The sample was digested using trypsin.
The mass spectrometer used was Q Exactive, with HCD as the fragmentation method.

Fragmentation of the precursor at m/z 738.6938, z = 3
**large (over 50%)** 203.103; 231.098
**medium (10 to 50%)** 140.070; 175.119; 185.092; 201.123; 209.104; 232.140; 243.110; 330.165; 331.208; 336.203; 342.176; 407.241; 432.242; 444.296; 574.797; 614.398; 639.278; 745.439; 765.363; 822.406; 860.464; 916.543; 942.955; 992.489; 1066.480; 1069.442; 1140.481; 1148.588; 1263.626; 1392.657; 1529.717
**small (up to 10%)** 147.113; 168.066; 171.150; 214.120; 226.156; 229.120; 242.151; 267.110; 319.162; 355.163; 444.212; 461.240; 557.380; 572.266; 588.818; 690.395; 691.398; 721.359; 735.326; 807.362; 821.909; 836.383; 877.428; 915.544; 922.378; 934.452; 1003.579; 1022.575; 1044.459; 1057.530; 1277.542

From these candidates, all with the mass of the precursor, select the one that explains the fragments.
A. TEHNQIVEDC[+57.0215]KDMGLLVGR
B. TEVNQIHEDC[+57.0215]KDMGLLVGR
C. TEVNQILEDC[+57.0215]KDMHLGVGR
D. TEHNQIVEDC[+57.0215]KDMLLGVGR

B, i.e. TEVNQIHEDC[+57.0215]KDMGLLVGR.

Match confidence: 99%
Assigned peaks:
y(1)	175.12
y(2)	232.14
y(3)	331.21
y(4)	444.30
y(5)	557.38
y(6)	614.40
y(7)	745.44
y(8)	860.46
y(10)	1148.59
y(10)++	574.80
y(11)	1263.63
y(12)	1392.66
y(13)	1529.72
y(13)++	765.36
y(14)++	821.91
y(16)++	942.96
y(17)++	992.49
b(2)	231.10
b(3)	330.17
b(4)	444.21
b(5)	572.27
b(7)	822.41
b(9)	1066.48
b(12)++	735.33
y(15)-NH3++	877.43
a(2)	203.10
EV-CO internal	201.12
VN internal	214.12
EV internal	229.12
QI internal	242.15
NQ internal	243.11
HE internal	267.11
VNQ internal	342.18
Likely interfering peptide: VVHAFDMEDLGDK/2 at m/z 738.35, with y(1) 147.11, y(3) 319.16, b(3) 336.20, b(4) 407.24, y(4) 432.24, y(8) 922.38, y(9) 1069.44, y(10) 1140.48, y(11) 1277.54